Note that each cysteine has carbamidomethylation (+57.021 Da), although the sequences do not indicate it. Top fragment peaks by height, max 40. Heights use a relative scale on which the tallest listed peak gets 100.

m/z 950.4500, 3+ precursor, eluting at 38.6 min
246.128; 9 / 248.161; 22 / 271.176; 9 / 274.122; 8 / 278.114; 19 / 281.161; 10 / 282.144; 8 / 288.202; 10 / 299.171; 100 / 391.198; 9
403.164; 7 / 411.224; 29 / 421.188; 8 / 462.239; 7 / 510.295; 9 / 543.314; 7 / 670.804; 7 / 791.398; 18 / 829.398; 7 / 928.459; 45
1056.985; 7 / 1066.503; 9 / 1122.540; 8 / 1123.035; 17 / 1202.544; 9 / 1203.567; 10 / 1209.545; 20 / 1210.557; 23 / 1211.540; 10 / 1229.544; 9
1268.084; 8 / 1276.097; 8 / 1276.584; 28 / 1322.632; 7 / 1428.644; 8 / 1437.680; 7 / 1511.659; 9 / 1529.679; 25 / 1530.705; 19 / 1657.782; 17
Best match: NALFCLESAWKTAQEGDHGSHVYTK
How sure: secure, 99%
Mods: only the fixed ones
Calculated mass: 2848.3239 Da
Error: +1.5 ppm
Intensity explained: 70%
Taxon: Homo sapiens
Measured neutral mass: 2848.328 Da
Order taken from the database: N1-L3, L6-W10, A13-Q14, E15-D17, G19-H21, T24-K25
Assigned peaks:
  248.161 y2
  411.224 y3
  510.295 y4
  791.398 y7
  928.459 y8
  1229.544 y11
  1428.644 y13
  1529.679 y14
  1657.782 y15
  829.398 y15²⁺
  1122.540 y20²⁺
  1202.544 y21²⁺
  1276.097 y22²⁺
  299.171 b3
  1211.540 y11-H2O
  670.804 y12-NH3²⁺
  1511.659 y14-H2O
  1056.985 y19-H2O²⁺
  281.161 b3-H2O
  282.144 b3-NH3
  271.176 a3
  246.128 int(CL-CO)
  274.122 int(CL)
  403.164 int(CLE)
  421.188 int(LFC)
  1123.035 y20²⁺ 13C

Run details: Taxonomy: Homo sapiens. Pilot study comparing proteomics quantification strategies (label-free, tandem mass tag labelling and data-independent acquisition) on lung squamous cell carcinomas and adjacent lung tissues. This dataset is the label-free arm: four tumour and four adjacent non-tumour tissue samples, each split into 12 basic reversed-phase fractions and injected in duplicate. Sample conditions: material: lung tissue; clinical group: lung squamous cell carcinoma tumor; method: label-free LC-MS/MS, Q Exactive, basic reversed-phase fractionation; fraction: bRPLC fraction 08. Cleavage enzyme: trypsin. Fragmentation used: HCD.